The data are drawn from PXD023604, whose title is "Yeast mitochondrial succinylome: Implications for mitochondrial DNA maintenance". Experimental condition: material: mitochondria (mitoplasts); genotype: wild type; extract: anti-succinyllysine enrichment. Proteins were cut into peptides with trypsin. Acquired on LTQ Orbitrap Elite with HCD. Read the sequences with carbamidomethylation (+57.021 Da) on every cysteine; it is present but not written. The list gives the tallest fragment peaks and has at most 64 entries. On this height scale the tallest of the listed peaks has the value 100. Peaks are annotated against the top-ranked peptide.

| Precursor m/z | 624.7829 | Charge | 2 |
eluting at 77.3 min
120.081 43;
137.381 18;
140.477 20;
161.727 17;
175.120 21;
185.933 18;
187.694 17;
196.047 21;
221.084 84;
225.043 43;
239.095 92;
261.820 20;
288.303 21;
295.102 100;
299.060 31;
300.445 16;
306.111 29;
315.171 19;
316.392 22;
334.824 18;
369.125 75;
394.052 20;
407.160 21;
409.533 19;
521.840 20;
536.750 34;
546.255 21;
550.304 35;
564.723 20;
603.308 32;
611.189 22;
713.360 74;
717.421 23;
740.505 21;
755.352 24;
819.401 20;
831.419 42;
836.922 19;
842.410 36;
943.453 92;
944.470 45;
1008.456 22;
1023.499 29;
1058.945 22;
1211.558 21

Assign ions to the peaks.
120.081 (imm F), 175.120 (y1+), 306.111 (b3+), 407.160 (b4+), 536.750 (y7-H2O++), 550.304 (y3+), 713.360 (y4+), 842.410 (y5+), 943.453 (y6+)

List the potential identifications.
1. SAM(+15.99)TEYFK(+100.02)R - fairly high